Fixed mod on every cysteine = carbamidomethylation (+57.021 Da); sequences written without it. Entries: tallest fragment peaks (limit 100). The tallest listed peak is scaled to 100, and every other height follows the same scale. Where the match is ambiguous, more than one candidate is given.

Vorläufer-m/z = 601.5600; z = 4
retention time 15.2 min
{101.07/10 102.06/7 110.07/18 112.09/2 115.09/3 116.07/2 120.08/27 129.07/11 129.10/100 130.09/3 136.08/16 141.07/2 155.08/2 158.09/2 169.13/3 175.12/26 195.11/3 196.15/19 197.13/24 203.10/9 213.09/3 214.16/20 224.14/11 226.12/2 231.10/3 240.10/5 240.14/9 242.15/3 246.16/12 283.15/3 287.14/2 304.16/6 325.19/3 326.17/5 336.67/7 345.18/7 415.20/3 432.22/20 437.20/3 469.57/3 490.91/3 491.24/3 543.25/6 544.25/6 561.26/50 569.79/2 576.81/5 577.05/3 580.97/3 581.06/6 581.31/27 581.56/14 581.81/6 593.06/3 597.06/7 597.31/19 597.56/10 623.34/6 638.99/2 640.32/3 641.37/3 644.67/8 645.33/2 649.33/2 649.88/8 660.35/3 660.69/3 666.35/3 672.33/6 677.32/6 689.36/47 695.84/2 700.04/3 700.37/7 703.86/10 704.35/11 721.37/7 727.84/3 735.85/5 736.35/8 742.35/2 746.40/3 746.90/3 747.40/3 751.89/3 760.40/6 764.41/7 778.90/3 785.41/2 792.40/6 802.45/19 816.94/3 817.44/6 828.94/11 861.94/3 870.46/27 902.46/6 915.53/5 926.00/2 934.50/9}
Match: QLTEKM(ox)ENDRVQLLKEQER 0.90
Modifications: oxidation on M6; Formula: C99H171N31O36S; Calculated monoisotopic mass: 2402.2224 Da; Precursor error: -4.8 ppm; Explained intensity: 48%; Bonds covered: 13 of 18; Observed mass: 2402.211 Da; Stretches of unproven order: Q1-L2, T3-E4, N8-D9, R10-Q12
Annotation: 175.12 = y1, 304.16 = y2, 432.22 = y3, 561.26 = y4, 689.36 = y5, 345.18 = y5²⁺, 802.45 = y6, 915.53 = y7, 649.88 = y10²⁺, 764.41 = y12²⁺, 828.94 = y13²⁺, 902.46 = y14²⁺, 644.67 = y15³⁺, 721.37 = y17³⁺, 242.15 = b2, 158.09 = y1-NH3, 287.14 = y2-NH3, 415.20 = y3-NH3, 543.25 = y4-H2O, 672.33 = y5-NH3, 336.67 = y5-NH3²⁺, 785.41 = y6-NH3, 641.37 = y10-NH3²⁺, 870.46 = y14-CH4SO²⁺, 224.14 = b2-H2O, 325.19 = b3-H2O, 326.17 = b3-NH3, 544.25 = b9-H2O²⁺, 735.85 = b12-H2O²⁺, 736.35 = b12-NH3²⁺, 792.40 = b13-H2O²⁺, 101.07 = a1, 214.16 = a2, 597.06 = precursor-H2O⁴⁺, 597.31 = precursor-NH3⁴⁺, 203.10 = internal TE-CO, 213.09 = internal TE-H2O, 231.10 = internal TE, 102.06 = imm. E, 112.09 = imm. R-NH3, 597.56 = precursor-NH3⁴⁺ M+1

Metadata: organism=Homo sapiens. Recorded for this sample: material: primary fibroblasts; treatment: interleukin 1-beta; extract: cytoplasmic fraction; method: Q Exactive, data-dependent, label-free. The protease used was trypsin. Fragmentation mode: HCD.